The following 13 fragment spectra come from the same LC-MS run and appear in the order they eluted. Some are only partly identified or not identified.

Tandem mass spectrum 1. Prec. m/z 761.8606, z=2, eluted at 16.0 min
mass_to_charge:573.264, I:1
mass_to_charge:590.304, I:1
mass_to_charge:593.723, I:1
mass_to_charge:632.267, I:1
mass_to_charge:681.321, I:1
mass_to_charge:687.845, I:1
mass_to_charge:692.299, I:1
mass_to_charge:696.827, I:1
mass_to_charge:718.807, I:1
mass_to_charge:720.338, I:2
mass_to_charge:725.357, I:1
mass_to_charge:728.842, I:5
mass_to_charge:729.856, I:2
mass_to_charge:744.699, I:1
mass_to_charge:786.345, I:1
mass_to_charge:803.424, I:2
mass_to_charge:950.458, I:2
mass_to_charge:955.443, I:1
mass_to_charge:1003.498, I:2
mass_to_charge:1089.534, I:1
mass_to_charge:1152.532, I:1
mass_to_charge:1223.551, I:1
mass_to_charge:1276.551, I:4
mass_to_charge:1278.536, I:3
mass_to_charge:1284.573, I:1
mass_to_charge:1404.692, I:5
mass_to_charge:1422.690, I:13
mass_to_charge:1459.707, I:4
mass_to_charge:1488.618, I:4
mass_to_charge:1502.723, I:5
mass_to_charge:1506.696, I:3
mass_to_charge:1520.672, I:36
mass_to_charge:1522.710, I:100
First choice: GKNASDM(+15.99)PETITSR
ID confidence: 90%
Alternative assignments: none found
Formula: C60H103N19O25S
Precursor mass error: -1.8 ppm
Species: Homo sapiens
Peak identities: 573.264 [b6], 729.856 [p-CH4SO++], 803.424 [y7], 950.458 [y8], 1152.532 [y10], 1223.551 [y11], 1522.710 [p]

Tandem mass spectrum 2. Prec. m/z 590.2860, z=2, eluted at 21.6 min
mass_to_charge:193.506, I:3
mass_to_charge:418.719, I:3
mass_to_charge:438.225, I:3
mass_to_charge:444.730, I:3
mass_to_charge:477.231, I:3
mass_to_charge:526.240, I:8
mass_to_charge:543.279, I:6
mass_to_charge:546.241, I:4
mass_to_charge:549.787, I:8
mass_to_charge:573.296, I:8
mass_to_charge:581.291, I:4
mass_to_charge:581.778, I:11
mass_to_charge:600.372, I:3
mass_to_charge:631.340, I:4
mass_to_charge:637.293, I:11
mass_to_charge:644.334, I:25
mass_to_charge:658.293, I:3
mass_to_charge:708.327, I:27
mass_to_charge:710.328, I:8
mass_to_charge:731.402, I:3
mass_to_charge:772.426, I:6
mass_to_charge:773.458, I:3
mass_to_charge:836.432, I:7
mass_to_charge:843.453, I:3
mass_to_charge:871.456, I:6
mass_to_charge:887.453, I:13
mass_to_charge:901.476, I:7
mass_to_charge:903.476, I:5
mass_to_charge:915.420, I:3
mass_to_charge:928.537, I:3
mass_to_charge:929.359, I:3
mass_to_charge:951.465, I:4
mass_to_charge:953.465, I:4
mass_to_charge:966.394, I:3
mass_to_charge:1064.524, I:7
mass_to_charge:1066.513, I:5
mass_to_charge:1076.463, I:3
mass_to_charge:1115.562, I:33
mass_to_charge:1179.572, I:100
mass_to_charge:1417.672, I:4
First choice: DLDKADSM(+15.99)IR
ID confidence: 99%
Alternative assignments: none found
Formula: C47H82N14O19S
Precursor mass error: -2.3 ppm
Species: Homo sapiens
Peak identities: 418.719 [y7++], 543.279 [b5], 573.296 [y5-CH4SO], 581.291 [p-H2O++], 581.778 [p-NH3++], 637.293 [y5], 644.334 [y6-CH4SO], 658.293 [b6], 708.327 [y6], 772.426 [y7-CH4SO], 836.432 [y7], 887.453 [y8-CH4SO], 951.465 [y8], 1064.524 [y9], 1179.572 [p]

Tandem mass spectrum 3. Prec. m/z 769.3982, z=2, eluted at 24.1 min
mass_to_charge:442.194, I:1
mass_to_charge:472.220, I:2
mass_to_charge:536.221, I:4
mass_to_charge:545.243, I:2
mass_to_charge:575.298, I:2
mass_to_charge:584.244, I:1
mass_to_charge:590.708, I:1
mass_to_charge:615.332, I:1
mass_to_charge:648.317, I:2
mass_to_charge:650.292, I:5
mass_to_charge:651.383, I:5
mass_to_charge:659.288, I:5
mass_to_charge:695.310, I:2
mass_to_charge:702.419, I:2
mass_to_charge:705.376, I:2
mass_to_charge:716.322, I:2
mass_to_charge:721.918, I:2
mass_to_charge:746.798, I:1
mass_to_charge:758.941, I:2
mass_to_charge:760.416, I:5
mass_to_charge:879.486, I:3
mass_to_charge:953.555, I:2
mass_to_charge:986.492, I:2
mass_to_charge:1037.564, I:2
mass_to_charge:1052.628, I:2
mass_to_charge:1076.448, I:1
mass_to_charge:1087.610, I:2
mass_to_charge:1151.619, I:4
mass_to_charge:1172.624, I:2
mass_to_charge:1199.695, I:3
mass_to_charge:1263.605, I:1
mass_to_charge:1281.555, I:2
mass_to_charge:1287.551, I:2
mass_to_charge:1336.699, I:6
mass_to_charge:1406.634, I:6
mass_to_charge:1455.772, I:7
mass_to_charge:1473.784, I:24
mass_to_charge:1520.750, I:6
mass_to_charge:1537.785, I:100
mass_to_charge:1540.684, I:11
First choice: SDALNSAIDKM(+15.99)TKK
ID confidence: 90%
Alternative assignments: none found
Formula: C63H112N18O24S
Precursor mass error: +0.1 ppm
Species: Homo sapiens
Peak identities: 651.383 [y5], 659.288 [b7], 879.486 [y7], 1037.564 [y9], 1087.610 [y10-CH4SO], 1151.619 [y10], 1263.605 [b12], 1537.785 [p]

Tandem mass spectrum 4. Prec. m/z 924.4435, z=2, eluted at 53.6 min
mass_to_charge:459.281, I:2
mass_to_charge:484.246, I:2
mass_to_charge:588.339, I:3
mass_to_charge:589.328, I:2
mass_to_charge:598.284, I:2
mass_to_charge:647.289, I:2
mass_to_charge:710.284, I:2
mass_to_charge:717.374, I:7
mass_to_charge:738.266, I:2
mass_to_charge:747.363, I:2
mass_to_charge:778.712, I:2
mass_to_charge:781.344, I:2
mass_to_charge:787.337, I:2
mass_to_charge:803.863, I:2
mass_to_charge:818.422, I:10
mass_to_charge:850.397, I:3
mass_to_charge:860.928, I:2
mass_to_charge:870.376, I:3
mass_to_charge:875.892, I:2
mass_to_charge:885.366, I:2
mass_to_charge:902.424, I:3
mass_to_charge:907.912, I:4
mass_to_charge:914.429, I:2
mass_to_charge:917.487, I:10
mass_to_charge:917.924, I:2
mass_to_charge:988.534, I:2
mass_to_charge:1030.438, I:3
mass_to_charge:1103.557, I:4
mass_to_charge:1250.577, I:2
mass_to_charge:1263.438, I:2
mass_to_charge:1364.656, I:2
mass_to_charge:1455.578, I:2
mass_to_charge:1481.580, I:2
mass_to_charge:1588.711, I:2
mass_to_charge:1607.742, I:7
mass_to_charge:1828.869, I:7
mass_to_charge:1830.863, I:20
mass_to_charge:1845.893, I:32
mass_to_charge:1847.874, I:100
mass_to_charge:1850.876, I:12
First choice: AGINQNM(+15.99)DAVTEELQAK
ID confidence: 99%
Alternative assignments: none found
Formula: C75H126N22O30S
Precursor mass error: -0.3 ppm
Species: Homo sapiens
Peak identities: 459.281 [y4], 484.246 [b5], 588.339 [y5], 598.284 [b6], 717.374 [y6], 803.863 [y14++], 818.422 [y7], 917.487 [y8], 988.534 [y9], 1030.438 [b10], 1103.557 [y10], 1250.577 [y11], 1364.656 [y12], 1588.711 [y14-H2O], 1847.874 [p]

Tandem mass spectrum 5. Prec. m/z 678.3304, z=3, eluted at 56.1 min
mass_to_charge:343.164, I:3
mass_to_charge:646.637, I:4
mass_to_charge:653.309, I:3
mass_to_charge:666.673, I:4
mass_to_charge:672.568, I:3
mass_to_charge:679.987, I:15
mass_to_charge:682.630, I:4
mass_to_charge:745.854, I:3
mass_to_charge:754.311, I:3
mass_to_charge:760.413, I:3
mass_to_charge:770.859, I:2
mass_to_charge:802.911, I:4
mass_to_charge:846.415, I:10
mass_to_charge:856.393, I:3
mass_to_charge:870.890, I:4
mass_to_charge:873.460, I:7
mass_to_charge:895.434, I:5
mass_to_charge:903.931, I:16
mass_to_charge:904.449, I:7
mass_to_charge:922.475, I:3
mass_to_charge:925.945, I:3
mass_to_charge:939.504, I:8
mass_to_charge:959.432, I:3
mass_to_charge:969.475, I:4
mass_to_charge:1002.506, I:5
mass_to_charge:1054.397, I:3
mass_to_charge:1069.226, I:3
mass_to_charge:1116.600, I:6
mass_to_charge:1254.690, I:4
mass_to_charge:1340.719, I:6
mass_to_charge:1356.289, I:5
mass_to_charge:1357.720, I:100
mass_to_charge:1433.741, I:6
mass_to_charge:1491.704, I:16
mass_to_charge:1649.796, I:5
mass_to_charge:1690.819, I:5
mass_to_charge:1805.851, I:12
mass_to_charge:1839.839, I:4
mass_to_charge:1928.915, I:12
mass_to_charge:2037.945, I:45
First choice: NLDSLGNEHNPFSQPVHK
ID confidence: 60%
Alternative assignments: something unlisted (40%)
Peak identities: 343.164 [b3], 745.854 [y13++], 922.475 [y8-NH3], 939.504 [y8], 1690.819 [y15], 1805.851 [y16]

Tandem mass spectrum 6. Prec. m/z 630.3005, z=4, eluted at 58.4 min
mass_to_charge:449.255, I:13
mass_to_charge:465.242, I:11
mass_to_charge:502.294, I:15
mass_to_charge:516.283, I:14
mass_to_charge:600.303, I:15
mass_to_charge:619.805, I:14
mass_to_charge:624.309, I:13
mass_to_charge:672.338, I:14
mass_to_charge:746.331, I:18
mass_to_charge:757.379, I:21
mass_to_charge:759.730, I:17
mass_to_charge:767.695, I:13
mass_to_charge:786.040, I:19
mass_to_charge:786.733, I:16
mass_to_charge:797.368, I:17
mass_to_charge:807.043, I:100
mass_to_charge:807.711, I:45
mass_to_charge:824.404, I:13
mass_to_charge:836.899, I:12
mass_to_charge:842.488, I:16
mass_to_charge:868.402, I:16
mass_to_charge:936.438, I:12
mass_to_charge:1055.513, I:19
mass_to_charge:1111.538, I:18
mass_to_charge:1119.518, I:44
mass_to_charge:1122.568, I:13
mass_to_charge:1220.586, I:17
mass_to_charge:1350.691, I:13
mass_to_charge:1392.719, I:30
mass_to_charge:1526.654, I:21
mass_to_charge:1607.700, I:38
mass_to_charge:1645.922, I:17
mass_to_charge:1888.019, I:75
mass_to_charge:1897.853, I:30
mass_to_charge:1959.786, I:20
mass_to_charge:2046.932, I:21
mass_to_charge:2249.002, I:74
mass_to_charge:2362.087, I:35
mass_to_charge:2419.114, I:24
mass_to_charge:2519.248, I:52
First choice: VGLGFFYKDEDKPEDEM(+15.99)AQKR
ID confidence: 90%
Alternative assignments: none found
Formula: C111H168N28O37S
Precursor mass error: -4.6 ppm
Species: Homo sapiens
Peak identities: 624.309 [y10++], 746.331 [y12++], 807.043 [y20+++], 1055.513 [y9-CH4SO], 1119.518 [y9], 1897.853 [y15], 2249.002 [y18], 2362.087 [y19], 2419.114 [y20]

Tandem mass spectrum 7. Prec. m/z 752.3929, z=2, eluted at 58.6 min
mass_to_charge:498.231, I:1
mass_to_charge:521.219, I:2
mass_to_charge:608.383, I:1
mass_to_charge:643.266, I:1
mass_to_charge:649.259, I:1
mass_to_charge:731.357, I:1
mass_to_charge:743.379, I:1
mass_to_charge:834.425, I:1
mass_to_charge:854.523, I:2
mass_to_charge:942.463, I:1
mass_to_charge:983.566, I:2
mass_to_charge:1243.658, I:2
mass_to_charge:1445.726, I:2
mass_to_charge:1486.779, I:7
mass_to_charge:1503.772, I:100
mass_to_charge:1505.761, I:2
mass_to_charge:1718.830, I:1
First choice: RPIIQFVESGDDK
ID confidence: 90%
Alternative assignments: none found
Formula: C66H106N18O22
Precursor mass error: -1.1 ppm
Species: Homo sapiens
Peak identities: 521.219 [y5], 608.383 [b5], 743.379 [p-H2O++], 854.523 [b7], 983.566 [b8], 1503.772 [p]

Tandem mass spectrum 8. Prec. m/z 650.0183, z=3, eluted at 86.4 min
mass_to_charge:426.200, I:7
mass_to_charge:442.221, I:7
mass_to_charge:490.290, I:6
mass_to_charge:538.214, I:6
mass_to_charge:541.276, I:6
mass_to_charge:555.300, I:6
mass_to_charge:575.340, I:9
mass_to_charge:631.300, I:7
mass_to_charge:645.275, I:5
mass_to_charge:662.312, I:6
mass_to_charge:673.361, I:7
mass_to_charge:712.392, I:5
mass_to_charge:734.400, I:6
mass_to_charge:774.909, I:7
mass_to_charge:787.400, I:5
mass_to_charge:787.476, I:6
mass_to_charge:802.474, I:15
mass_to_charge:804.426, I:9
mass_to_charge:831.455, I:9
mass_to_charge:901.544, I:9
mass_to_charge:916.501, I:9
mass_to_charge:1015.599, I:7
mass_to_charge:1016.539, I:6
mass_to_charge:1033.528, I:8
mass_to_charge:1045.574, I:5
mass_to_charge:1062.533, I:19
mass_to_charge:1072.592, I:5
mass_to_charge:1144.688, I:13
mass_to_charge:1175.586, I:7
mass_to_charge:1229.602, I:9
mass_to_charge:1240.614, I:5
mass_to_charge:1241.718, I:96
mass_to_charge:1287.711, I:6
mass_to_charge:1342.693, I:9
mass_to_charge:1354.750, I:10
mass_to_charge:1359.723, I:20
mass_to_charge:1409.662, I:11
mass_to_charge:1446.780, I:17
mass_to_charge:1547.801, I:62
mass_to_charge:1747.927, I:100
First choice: SISITSALLTEKDAELEK
ID confidence: 90%
Alternative assignments: none found
Formula: C84H146N20O32
Precursor mass error: -4.2 ppm
Species: Homo sapiens
Peak identities: 1062.533 [y9], 1342.693 [b13-NH3], 1359.723 [b13], 1446.780 [y13], 1547.801 [y14], 1747.927 [y16]

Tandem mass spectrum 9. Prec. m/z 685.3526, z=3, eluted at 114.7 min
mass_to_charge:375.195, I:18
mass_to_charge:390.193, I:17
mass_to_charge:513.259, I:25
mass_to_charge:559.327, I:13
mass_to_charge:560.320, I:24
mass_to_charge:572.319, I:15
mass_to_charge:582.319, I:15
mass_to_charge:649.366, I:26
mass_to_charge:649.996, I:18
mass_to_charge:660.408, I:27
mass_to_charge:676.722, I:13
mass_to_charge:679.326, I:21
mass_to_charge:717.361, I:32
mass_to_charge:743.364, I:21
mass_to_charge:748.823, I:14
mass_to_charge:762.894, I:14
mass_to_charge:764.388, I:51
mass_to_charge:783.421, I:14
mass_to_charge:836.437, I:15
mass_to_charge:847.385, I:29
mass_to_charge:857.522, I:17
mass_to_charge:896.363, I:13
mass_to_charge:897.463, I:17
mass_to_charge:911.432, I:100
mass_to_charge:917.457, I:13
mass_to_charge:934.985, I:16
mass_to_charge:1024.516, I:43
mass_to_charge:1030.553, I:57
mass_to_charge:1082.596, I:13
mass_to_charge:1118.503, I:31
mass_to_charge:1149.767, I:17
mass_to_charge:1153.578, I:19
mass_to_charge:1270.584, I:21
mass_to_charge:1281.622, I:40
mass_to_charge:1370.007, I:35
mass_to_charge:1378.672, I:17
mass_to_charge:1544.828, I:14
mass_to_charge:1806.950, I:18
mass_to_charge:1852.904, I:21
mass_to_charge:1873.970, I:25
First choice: GKPYLTLEQLM(+15.99)DFINQK
ID confidence: 90%
Alternative assignments: none found
Formula: C93H148N22O28S
Precursor mass error: -9.5 ppm
Species: Homo sapiens
Peak identities: 559.327 [b5], 572.319 [b10++], 649.366 [y5], 764.388 [y6], 911.432 [y7], 934.985 [y15++], 1024.516 [y8], 1030.553 [b9], 1281.622 [y10], 1544.828 [y13-CH4SO]

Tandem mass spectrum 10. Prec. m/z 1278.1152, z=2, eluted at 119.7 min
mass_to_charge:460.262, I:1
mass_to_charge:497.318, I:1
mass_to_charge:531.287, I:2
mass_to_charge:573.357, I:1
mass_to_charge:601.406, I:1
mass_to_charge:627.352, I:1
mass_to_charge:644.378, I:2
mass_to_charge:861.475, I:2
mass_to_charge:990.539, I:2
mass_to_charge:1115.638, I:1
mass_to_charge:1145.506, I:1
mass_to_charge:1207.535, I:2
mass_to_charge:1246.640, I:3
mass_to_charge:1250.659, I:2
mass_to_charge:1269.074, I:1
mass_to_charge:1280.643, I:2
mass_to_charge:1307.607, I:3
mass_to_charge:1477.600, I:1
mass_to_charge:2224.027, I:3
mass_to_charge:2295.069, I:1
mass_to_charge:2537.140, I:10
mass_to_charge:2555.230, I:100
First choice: LFAQLAGDDM(+15.99)EVSATELM(+15.99)NILNK
ID confidence: 90%
Alternative assignments: none found
Formula: C109H179N27O39S2
Precursor mass error: -5.3 ppm
Species: Homo sapiens
Peak identities: 460.262 [b4], 627.352 [b6-NH3], 644.378 [b6], 861.475 [y7], 990.539 [y8], 1207.535 [b11], 2224.027 [y20], 2295.069 [b21], 2555.230 [p]

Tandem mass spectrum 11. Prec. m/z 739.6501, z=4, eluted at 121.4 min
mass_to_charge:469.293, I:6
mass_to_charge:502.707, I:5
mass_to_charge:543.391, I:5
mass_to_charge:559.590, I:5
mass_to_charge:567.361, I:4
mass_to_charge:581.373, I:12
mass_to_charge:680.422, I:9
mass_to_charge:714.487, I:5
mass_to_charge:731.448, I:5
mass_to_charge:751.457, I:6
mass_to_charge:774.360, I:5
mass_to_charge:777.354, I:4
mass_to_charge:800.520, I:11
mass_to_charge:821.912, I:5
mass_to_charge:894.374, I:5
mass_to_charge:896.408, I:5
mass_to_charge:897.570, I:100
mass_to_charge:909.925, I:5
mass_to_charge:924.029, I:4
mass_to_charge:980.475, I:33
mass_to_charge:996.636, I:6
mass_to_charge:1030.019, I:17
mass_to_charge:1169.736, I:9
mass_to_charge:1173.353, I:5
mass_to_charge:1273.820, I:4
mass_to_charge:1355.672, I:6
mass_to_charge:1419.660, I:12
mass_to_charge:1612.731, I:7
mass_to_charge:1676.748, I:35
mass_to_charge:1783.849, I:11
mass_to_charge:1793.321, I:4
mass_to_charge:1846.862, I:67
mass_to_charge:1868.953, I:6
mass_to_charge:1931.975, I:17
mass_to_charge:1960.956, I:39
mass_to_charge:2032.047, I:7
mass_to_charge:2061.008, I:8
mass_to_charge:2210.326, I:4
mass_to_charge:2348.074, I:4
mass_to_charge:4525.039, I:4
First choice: RAFSEADM(+15.99)ERPLQELGLVPSAVLIVAK
ID confidence: 90%
Alternative assignments: none found
Formula: C131H219N35O40S
Precursor mass error: -6.3 ppm
Species: Homo sapiens
Peak identities: 559.590 [b14+++], 774.360 [b13++], 777.354 [b7], 800.520 [y8], 897.570 [y9], 980.475 [b17++], 996.636 [y10], 1030.019 [b18++], 1419.660 [b12], 1676.748 [b14], 1846.862 [b16]

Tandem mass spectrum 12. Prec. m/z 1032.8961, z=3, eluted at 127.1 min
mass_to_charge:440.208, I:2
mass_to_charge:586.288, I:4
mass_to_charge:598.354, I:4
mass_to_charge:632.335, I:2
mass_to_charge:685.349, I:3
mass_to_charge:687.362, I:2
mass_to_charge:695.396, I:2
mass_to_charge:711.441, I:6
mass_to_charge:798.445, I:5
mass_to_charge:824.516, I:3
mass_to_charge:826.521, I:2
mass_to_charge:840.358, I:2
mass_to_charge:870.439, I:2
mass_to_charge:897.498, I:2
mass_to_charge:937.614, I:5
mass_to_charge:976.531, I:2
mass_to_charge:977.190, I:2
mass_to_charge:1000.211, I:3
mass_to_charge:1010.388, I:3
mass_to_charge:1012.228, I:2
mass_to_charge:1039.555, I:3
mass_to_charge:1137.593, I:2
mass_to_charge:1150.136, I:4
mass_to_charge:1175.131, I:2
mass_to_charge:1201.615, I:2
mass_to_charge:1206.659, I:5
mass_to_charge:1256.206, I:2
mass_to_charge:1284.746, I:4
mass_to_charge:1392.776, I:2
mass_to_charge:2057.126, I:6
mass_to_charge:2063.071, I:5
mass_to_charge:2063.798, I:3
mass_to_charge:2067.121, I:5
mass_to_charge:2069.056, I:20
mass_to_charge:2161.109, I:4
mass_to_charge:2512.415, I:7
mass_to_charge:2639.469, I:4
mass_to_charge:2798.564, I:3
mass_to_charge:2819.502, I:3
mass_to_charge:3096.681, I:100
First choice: VAEGTQVLELPFKGDDITM(+15.99)VLILPKPEK
ID confidence: 90%
Alternative assignments: none found
Formula: C141H234N32O43S
Precursor mass error: -5.3 ppm
Species: Homo sapiens
Peak identities: 440.208 [b5-H2O], 586.288 [b6], 598.354 [y5], 685.349 [b7], 711.441 [y6], 798.445 [b8], 824.516 [y7], 937.614 [y8], 1137.593 [b11], 1150.136 [y20++], 1206.659 [y21++], 1256.206 [y22++], 1284.746 [y11], 2057.126 [y18], 2639.469 [y23], 3096.681 [p]

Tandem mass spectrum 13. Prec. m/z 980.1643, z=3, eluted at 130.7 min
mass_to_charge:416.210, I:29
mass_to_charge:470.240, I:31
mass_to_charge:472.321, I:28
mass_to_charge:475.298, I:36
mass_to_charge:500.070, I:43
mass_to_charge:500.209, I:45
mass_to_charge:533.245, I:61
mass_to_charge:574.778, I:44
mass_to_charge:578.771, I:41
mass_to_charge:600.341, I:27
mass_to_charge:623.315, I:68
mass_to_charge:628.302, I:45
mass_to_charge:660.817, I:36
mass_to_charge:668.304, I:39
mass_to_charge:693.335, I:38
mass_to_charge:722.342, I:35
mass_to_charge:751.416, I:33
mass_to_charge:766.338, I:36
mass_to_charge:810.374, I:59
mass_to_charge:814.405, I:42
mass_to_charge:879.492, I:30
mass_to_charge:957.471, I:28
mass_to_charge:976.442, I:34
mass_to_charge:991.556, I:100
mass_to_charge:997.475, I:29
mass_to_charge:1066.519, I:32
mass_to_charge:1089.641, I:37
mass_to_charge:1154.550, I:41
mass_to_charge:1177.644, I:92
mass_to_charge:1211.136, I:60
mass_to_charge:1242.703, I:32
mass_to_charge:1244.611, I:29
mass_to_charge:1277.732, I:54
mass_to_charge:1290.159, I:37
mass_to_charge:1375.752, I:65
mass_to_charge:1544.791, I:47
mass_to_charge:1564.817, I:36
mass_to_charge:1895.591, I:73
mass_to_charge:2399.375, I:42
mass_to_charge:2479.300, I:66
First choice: (+42.01)-M(+15.99)LGTGPAAATTAATTSSNVSVLQQFASGLK
ID confidence: 60%
Alternative assignments: something unlisted (40%)
Peak identities: 500.209 [b5-H2O], 668.304 [b7-H2O], 810.374 [b9-H2O], 991.556 [y9], 1154.550 [b13-H2O], 1177.644 [y11], 1211.136 [y25++], 1290.159 [y27++], 1564.817 [y15]

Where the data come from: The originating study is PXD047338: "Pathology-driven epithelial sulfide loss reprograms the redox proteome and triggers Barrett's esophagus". Organism(s): Homo sapiens. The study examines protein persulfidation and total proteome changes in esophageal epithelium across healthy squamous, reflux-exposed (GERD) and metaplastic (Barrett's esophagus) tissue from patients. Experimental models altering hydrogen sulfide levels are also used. Biopsies lysed in HEN buffer with NBF-Cl; persulfidated proteins enriched (dimedone-based switch) or total proteome after methanol/chloroform precipitation; trypsin digestion, HLB desalting; nanoLC C18 gradient, timsTOF Pro 2 PASEF DDA; PEAKS Online. Sample details: material: esophageal biopsy. Proteins were subjected to digestion with trypsin. Analysis was carried out on timsTOF Pro 2.